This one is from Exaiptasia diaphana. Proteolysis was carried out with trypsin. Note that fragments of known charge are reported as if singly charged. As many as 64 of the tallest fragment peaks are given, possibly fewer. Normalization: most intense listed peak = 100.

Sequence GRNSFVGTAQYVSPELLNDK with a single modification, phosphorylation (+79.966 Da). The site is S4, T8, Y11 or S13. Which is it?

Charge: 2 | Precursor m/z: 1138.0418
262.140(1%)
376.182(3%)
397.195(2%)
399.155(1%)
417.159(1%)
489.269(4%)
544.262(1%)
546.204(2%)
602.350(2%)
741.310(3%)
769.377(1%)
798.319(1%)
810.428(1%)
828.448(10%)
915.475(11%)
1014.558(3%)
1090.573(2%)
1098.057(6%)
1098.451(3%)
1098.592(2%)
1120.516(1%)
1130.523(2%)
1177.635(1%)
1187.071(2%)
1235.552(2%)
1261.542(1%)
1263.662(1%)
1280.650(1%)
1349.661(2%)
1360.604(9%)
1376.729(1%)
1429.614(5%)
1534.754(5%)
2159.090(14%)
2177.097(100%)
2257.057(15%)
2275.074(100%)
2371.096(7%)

With the modification at S4, the peptide reads GRNS[+79.9663]FVGTAQYVSPELLNDK. There is a fit between b6 at 741.310, b7 at 798.319 and y14 at 1534.754 and S4, and none between b6 at 741.310, b7 at 798.319 and y14 at 1534.754 and T8. b6 at 741.310, y12 at 1376.729 and y14 at 1534.754 can be matched with the modification on S4, but not with it on Y11. A fit to y8 at 915.475, b12 at 1360.604 and y14 at 1534.754 is obtained with S4 and not with S13.

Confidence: 0.99
Explained peaks:
y2: 262.140
y3: 376.182
b4-H3PO4: 397.195
y4: 489.269
b5-H3PO4: 544.262
y5: 602.350
b6: 741.310
b7: 798.319
y7-H2O: 810.428
y7: 828.448
y8: 915.475
y9: 1014.558
b11: 1261.542
b13-H3PO4: 1349.661
b12: 1360.604
y12: 1376.729
b13-H2O: 1429.614
y14: 1534.754
p: 2275.074